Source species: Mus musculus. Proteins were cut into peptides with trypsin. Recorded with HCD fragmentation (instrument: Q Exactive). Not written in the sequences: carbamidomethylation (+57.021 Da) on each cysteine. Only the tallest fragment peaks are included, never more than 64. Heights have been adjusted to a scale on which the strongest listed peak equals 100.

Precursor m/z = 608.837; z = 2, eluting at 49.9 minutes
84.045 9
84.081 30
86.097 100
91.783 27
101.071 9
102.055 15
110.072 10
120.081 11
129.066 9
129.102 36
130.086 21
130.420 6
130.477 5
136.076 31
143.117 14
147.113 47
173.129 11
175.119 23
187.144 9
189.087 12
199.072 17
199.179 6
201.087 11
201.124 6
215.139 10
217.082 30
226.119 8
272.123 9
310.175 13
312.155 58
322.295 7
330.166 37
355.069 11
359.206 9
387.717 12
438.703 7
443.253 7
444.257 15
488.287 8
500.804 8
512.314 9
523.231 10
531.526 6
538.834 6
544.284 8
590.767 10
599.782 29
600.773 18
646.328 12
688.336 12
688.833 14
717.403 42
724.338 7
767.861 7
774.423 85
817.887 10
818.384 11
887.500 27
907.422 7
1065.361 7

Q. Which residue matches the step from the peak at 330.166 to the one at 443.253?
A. It works out to 113.087, which fits leucine or isoleucine (L/I) (residue mass 113.084).

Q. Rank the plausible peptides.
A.
- DTLLGPGRPYK 99%

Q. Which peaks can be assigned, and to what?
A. 147.113 y1; 310.175 y2; 717.403 y6; 359.206 y6²⁺; 774.423 y7; 387.717 y7²⁺; 887.500 y8; 444.257 y8²⁺; 500.804 y9²⁺; 217.082 b2; 330.166 b3; 443.253 b4; 129.102 y1-H2O; 130.086 y1-NH3; 199.072 b2-H2O; 312.155 b3-H2O; 189.087 a2; 187.144 internal TL-CO; 215.139 internal TL; 84.081 imm(K-NH3); 86.097 imm(L/I); 136.076 imm(Y)

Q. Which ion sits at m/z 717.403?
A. It is y6 at m/z 717.403: the last 6 residues (PGRPYK), charge 1+.

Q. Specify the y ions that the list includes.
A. y1, y2, y6, y7, y8 and y9.

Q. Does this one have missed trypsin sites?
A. It has none.

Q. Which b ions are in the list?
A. b2, b3 and b4.